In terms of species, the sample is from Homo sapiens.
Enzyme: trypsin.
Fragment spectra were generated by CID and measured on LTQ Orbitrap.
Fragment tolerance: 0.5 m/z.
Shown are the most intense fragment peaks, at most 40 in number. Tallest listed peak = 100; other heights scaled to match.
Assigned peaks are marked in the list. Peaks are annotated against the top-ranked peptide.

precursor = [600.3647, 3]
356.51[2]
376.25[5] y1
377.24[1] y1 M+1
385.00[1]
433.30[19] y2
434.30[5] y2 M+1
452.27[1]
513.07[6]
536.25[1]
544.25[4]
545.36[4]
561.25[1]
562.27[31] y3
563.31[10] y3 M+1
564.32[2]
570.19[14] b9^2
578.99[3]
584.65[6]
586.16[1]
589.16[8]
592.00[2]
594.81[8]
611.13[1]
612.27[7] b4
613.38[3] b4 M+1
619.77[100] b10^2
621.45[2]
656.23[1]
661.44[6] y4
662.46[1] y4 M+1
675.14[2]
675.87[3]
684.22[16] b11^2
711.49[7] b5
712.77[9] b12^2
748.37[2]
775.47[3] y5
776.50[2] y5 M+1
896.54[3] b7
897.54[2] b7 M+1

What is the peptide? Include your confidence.
- [TMT6plex]-VIAVVGQQNVEGK[TMT6plex] - 99%